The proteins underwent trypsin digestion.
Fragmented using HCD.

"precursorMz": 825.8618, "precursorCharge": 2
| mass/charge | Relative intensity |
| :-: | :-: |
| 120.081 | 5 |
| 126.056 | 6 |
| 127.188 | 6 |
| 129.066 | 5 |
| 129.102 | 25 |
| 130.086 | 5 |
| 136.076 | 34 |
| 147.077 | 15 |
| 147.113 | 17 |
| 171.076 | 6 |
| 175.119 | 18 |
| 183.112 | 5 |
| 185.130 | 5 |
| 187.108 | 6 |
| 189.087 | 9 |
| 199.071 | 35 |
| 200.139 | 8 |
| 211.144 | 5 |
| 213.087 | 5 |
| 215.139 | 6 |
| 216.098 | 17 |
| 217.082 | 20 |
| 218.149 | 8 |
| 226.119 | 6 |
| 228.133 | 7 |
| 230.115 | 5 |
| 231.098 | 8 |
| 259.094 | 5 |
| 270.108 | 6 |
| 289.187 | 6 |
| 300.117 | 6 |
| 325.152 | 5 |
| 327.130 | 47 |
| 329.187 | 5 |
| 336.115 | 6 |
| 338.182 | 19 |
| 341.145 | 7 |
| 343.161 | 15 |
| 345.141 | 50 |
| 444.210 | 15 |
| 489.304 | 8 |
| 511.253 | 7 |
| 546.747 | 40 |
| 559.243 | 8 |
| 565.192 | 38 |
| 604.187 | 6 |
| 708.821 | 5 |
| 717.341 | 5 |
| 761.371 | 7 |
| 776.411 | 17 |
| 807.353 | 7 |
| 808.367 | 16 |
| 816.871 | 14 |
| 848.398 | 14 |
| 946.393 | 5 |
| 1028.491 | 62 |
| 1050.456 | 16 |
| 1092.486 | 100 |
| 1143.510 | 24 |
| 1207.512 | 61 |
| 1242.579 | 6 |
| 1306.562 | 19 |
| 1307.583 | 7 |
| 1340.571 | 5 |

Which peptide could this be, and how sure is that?
DTQVDPM(ox)DEDSLAAK - 99%

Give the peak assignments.
mz,ion
1092.486,y10
1028.491,y10-CH4SO
1207.512,y11
345.141,b3
327.130,b3-H2O
546.747,y10²⁺
199.071,b2-H2O
129.102,y1-H2O
1143.510,y11-CH4SO
217.082,b2
147.113,y1
343.161,internal QVD
444.210,b4
848.398,y8
189.087,a2
489.304,y5
200.139,y2-H2O
218.149,y2
228.133,internal QV
289.187,y3
1242.579,y12-CH4SO
604.187,internal PM(ox)DED
230.115,internal TQ
708.821,y13-H2O²⁺
213.087,internal DP
130.086,y1-NH3
185.130,internal LA

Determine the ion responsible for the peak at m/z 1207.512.
That's y11 at m/z 1207.512, in other words the last 11 residues (DPMDEDSLAAK), charge 1+.